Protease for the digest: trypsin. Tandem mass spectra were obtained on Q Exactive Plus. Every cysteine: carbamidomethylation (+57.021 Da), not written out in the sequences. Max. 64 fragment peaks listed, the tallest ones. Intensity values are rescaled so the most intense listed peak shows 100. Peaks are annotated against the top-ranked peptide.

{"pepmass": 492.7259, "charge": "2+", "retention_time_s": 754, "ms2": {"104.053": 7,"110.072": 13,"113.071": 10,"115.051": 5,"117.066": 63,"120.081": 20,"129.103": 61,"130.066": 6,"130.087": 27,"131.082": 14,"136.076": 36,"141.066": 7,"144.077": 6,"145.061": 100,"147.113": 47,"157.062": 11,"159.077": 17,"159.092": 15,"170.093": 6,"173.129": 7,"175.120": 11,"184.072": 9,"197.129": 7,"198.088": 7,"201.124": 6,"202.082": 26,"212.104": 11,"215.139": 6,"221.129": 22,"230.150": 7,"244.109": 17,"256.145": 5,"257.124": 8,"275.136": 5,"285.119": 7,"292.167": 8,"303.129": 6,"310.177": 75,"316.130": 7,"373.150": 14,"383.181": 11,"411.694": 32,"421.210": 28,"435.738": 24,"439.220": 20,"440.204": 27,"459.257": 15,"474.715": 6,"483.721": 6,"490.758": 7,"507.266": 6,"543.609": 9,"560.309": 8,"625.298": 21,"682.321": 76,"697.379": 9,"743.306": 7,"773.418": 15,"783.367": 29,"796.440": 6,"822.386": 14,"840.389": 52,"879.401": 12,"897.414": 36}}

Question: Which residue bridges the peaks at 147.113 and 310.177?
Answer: A gap of 163.064 fits tyrosine (Y), residue mass 163.063.

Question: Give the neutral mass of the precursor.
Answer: 983.437 Da, the result of (m/z minus 1.00728) times 2.

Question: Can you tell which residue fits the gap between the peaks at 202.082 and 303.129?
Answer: Here the gap is 101.047, a match for threonine (T) with its residue mass of 101.048.

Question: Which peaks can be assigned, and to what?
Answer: {"b2": 145.061, "y5": 682.321, "y2": 310.177, "a2": 117.066, "y1-H2O": 129.103, "y7": 840.389, "y1": 147.113, "y8": 897.414, "Y immonium": 136.076, "y7-H2O²⁺": 411.694, "y6": 783.367, "y3-H2O": 421.210, "y8-H2O²⁺": 440.204, "y1-NH3": 130.087, "b3": 202.082, "y4": 625.298, "y3": 439.220, "internal GW": 244.109, "internal GT": 159.077, "W immonium": 159.092, "internal GWE": 373.150, "y7-H2O": 822.386, "internal GT-CO": 131.082, "y8-H2O": 879.401, "y6-H2O²⁺": 383.181, "b3-H2O": 184.072, "y2-H2O": 292.167, "b4-H2O": 285.119, "internal WE": 316.130, "internal GT-H2O": 141.066, "b4": 303.129, "prec-H2O²⁺": 483.721, "internal GG": 115.051, "a4": 275.136}

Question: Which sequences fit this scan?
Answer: SGGTGWEYK
How sure: 0.99

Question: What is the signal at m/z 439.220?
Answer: For m/z 439.220, the assignment is y3: the last 3 residues (EYK), charge 1+.

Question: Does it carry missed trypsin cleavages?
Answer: It has none.